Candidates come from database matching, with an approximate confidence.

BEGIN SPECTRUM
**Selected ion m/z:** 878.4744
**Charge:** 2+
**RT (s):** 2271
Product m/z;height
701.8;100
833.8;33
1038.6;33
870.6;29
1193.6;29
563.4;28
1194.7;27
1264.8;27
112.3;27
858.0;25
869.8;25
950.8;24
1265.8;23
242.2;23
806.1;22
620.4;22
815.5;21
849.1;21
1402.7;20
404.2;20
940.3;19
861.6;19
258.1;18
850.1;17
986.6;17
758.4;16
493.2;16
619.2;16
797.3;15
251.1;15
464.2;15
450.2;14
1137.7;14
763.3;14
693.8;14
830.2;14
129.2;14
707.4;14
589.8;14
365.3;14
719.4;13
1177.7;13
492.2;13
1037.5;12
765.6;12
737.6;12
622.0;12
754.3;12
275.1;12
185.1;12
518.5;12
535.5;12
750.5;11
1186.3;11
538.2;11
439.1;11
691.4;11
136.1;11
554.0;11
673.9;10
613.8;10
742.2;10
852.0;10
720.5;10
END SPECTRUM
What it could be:
1. AGIIHAGVGKVSFDEQK (confident, 99%)
PTMs: none
Elemental formula: C78H126N22O24
Calculated mass: 1754.9315 Da
Precursor error: +1.5 ppm
Share of listed intensity explained: 35%
Bond coverage: 8 of 16
Source protein: Large ribosomal subunit protein uL1 (rplA, A9W8M1)
Location: 168-184
Organism: Methylorubrum extorquens
Order not shown by the fragments: A1-I3, G9-D14, Q16-K17
Peaks accounted for: 701.8 -> y13^2+, 1193.6 -> y11, 563.4 -> b6, 1194.7 -> y11 isotope, 1264.8 -> y12, 869.8 -> precursor-18^2+, 1265.8 -> y12 isotope, 242.2 -> b3, 620.4 -> b7, 404.2 -> y3, 986.6 -> b11-17, 129.2 -> b2 or y1-18, 719.4 -> b8, 1037.5 -> y9, 275.1 -> y2, 691.4 -> a8

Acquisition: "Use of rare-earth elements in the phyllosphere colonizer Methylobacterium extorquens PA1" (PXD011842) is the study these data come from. Origin (species): Methylorubrum extorquens PA1. Sample details: strain: PA1; material: bacterial cells. The peptides result from digestion with trypsin. MS instrument: Orbitrap Fusion | fragmentation: HCD. MS2 resolution: low (0.5 m/z tolerance).